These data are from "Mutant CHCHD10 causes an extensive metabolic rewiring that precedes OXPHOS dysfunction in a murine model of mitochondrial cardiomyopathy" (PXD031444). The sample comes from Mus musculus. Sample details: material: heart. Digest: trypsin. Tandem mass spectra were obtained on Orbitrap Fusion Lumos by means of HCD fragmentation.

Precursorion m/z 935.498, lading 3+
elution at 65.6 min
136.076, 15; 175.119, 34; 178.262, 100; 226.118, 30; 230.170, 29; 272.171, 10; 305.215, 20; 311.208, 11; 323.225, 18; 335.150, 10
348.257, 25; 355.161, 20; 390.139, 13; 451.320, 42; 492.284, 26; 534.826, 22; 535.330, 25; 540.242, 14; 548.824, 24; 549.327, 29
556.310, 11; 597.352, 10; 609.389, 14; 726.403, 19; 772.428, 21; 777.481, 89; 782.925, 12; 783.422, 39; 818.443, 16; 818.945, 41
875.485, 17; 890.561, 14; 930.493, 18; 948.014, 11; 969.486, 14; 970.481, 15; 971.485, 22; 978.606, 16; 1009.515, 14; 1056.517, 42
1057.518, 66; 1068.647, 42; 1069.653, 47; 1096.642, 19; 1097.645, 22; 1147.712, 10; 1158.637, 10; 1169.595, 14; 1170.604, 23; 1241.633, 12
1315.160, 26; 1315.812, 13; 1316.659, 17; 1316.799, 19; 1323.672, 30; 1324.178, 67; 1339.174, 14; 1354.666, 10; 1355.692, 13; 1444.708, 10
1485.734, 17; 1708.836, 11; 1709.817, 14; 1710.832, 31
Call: (tmtpro)-SGRPSPPIPQENAISGYSLLTC(cam)R, 0.90
PTMs: a TMTpro tag on the N-terminus and carbamidomethylation on C22 | Formula: C115[13C]7H199N33[15N]2O38S | Matched intensity: 29% | Bond coverage: 9 of 22 | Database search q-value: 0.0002 | Species: Mus musculus | Residues whose order the peaks leave open: S1-P7, Q10-N12, G16-T21
Ion assignments: 136.076 immonium Y, 175.119 y1, 305.215 whole tag, 335.150 y2, 492.284 b7(2+), 548.824 b8(2+), 549.327 b8(2+) isotope, 597.352 b9(2+), 772.428 b5-17, 782.925 b12(2+), 818.443 b13(2+), 969.486 y8, 970.481 y8 isotope, 1056.517 y9, 1068.647 a8, 1069.653 a8 isotope, 1096.642 b8, 1097.645 b8 isotope, 1169.595 y10, 1708.836 y15